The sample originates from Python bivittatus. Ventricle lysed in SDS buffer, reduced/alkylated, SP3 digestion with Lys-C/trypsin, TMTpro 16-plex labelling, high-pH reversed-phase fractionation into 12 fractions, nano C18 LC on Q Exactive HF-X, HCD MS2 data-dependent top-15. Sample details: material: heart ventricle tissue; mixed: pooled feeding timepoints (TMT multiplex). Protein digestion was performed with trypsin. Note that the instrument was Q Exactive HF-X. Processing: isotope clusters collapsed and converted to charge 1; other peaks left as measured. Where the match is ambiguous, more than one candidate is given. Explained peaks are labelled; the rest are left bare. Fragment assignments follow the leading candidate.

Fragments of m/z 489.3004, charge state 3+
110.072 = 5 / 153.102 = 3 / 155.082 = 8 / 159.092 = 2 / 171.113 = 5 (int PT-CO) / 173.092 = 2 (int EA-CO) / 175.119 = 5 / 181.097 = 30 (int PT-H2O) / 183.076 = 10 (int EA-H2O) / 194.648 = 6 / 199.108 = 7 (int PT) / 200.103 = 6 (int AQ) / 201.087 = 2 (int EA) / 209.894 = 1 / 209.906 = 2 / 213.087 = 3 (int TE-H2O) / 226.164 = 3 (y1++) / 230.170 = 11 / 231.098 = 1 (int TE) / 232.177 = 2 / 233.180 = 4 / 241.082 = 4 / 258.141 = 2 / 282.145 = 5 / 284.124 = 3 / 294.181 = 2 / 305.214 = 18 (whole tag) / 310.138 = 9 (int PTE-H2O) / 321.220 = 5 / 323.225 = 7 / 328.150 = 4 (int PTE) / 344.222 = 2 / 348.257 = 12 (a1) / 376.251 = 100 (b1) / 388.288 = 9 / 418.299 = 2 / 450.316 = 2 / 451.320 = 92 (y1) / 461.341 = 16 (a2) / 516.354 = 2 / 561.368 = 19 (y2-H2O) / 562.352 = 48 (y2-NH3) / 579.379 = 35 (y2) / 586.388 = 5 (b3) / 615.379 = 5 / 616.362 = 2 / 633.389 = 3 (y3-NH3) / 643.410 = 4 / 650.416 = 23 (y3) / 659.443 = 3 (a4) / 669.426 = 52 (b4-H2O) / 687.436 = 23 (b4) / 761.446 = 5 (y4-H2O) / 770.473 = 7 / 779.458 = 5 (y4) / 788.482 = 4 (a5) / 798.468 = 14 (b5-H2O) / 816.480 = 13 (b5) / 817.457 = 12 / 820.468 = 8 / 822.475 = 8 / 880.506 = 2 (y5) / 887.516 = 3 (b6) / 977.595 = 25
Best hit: [+304.2071]-ALPTEAQK[+304.2071]
Match confidence: very high, 99%
Mods: a TMTpro tag on the N-terminus and a TMTpro tag on K8; Calculated monoisotopic mass: 1464.8797 Da; Error: -0.2 ppm; Cleavages seen: 6 of 7; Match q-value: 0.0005; Protein's organism: Python bivittatus; Precursor neutral mass: 1464.879 Da; Residues whose order the peaks leave open: L2-P3